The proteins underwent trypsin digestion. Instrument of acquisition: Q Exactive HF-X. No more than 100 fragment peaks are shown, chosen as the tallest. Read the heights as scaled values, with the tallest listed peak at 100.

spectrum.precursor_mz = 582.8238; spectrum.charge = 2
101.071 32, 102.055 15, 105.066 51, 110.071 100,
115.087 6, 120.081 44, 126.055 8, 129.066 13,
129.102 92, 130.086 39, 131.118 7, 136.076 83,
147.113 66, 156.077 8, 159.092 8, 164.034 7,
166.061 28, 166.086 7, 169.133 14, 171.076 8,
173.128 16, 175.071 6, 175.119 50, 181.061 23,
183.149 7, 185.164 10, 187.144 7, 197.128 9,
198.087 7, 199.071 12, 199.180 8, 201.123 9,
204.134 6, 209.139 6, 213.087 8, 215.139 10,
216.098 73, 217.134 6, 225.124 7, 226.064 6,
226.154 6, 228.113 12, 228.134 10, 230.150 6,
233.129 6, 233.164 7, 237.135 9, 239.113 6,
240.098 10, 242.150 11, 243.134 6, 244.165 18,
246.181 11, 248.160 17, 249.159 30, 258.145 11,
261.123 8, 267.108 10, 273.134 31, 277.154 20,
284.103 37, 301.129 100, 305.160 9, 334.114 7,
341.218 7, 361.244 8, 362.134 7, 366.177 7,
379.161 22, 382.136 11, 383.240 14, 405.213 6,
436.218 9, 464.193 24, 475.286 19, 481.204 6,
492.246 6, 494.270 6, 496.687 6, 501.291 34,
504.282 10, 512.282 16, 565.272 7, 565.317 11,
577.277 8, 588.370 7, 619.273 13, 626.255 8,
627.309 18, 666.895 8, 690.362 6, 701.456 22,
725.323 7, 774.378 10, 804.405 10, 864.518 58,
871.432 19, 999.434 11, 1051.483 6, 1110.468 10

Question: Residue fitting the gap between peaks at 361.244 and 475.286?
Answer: The gap comes to 114.042. The residue that fits is asparagine (N), residue mass 114.043.

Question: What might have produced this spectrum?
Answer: YHYLINLTK, secure

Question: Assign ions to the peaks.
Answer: H immonium = 110.071, y1-18 = 129.102, y1-17 = 130.086, Y immonium = 136.076, y1 = 147.113, y2-18 = 230.150, y2 = 248.160, a2 = 273.134, b2 = 301.129, internal LIN = 341.218, y3 = 361.244, b3 = 464.193, y4 = 475.286, y8^2 = 501.291, internal YLIN = 504.282, b4 = 577.277, y5 = 588.370, b5 = 690.362, y6 = 701.456, b6 = 804.405, y7 = 864.518

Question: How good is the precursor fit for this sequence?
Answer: With a calculated m/z of 582.8242, the error comes to -0.7 ppm.

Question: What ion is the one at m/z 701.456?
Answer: For m/z 701.456, the assignment is y6: the last 6 residues (LINLTK), charge 1+.

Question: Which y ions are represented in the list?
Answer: y1, y2, y3, y4, y5, y6, y7 and y8.

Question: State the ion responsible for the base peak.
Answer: The peak at m/z 110.071 belongs to H immonium, i.e. the immonium ion of histidine.